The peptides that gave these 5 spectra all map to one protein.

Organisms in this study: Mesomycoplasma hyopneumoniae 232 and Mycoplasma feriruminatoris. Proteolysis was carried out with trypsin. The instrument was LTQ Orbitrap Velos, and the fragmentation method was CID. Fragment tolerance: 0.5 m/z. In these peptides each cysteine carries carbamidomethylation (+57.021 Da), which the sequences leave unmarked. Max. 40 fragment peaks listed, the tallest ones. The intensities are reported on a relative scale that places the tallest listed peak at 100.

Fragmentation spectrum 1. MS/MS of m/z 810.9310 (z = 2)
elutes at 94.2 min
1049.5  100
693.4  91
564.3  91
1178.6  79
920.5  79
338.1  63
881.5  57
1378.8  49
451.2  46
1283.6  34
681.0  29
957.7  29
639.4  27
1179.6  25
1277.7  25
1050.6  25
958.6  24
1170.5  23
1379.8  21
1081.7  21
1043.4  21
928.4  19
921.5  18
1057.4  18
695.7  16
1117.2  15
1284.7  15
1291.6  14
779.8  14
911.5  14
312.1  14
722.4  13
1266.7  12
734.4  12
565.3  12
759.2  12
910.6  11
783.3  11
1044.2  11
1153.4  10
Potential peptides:
- LESLEENLELIYR [very high]
Labelled peaks: y2 = 338.1 | y3 = 451.2 | y4 = 564.3 | y5 = 693.4 | y7 = 920.5 | y8 = 1049.5 | y9 = 1178.6 | y10 = 1291.6 | y11 = 1378.8 | b8 = 928.4 | b9 = 1057.4 | b10 = 1170.5 | b11 = 1283.6 | y11-H2O²⁺ = 681.0 | b3-H2O = 312.1 | b8-NH3 = 911.5 | b10-NH3 = 1153.4 | b11-NH3 = 1266.7 | y4 iso1 = 565.3 | y7 iso1 = 921.5 | y8 iso1 = 1050.6 | y9 iso1 = 1179.6 | b11 iso1 = 1284.7 | y11 iso1 = 1379.8

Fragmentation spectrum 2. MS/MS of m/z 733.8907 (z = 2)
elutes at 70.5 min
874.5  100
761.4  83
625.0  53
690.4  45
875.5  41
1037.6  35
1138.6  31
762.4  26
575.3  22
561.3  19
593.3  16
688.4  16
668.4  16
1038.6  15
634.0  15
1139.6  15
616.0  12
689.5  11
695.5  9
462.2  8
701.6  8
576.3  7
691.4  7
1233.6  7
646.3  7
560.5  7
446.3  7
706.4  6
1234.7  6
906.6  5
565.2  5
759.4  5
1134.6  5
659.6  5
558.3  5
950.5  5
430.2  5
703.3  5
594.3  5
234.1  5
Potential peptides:
- ISQTYLAEDLVSK [very high]
Labelled peaks: y2 = 234.1 | y4 = 446.3 | y5 = 561.3 | y6 = 690.4 | y7 = 761.4 | y8 = 874.5 | y9 = 1037.6 | y10 = 1138.6 | y11²⁺ = 634.0 | b4 = 430.2 | b5 = 593.3 | b6 = 706.4 | b8 = 906.6 | b10 = 1134.6 | b11 = 1233.6 | y11-H2O²⁺ = 625.0 | y12-H2O²⁺ = 668.4 | b5-H2O = 575.3 | b6-H2O = 688.4 | b7-H2O = 759.4 | a5 = 565.2 | b5 iso1 = 594.3 | y6 iso1 = 691.4 | y7 iso1 = 762.4 | y8 iso1 = 875.5 | y9 iso1 = 1038.6 | y10 iso1 = 1139.6 | b11 iso1 = 1234.7

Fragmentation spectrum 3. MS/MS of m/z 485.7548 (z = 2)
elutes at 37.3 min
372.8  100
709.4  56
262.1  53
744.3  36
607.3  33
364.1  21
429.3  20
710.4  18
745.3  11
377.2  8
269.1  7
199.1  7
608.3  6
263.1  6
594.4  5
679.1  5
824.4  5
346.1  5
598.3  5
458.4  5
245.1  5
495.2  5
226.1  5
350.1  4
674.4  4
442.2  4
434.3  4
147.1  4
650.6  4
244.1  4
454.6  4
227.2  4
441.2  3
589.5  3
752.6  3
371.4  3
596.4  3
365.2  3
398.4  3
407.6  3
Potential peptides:
- LLHMVDDK [very high]
Labelled peaks: y1 = 147.1 | y2 = 262.1 | y3 = 377.2 | y5 = 607.3 | y6 = 744.3 | y6²⁺ = 372.8 | y7²⁺ = 429.3 | b2 = 227.2 | b3 = 364.1 | b4 = 495.2 | b5 = 594.4 | b6 = 709.4 | b7 = 824.4 | y2-H2O = 244.1 | y2-NH3 = 245.1 | a2 = 199.1 | b3 iso1 = 365.2 | y5 iso1 = 608.3 | b6 iso1 = 710.4 | y6 iso1 = 745.3

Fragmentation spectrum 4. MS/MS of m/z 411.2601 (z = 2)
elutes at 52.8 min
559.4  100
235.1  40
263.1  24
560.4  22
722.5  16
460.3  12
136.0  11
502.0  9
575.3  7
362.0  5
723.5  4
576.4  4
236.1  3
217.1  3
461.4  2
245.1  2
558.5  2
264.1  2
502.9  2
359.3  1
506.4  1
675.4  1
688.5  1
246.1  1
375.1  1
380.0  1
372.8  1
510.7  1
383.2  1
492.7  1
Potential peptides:
- VYVTLVK [very high]
Labelled peaks: y3 = 359.3 | y4 = 460.3 | y5 = 559.4 | y6 = 722.5 | y6²⁺ = 362.0 | b2 = 263.1 | b5 = 576.4 | b6 = 675.4 | b2-H2O = 245.1 | a2 = 235.1 | imm. Y = 136.0 | y4 iso1 = 461.4 | y5 iso1 = 560.4 | y6 iso1 = 723.5

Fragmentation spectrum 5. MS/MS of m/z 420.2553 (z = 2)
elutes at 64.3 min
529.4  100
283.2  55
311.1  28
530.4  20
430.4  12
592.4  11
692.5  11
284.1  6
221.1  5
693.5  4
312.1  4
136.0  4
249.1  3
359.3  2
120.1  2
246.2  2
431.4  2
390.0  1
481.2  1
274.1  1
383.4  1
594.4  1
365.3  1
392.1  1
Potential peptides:
- FYVAIVK [very high]
Labelled peaks: y2 = 246.2 | y3 = 359.3 | y4 = 430.4 | y5 = 529.4 | y6 = 692.5 | b2 = 311.1 | b4 = 481.2 | b5 = 594.4 | a2 = 283.2 | imm. Y = 136.0 | y4 iso1 = 431.4 | y5 iso1 = 530.4

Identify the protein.
DNA-directed RNA polymerase subunit beta (rpoB, Q5ZZS1, Mesomycoplasma hyopneumoniae).

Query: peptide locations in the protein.
VYVTLVK (99-105), LESLEENLELIYR (238-250), ISQTYLAEDLVSK (297-309), FYVAIVK (367-373), LLHMVDDK (1057-1064).

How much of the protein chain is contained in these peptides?
48 of 1220 amino acid residues (4%).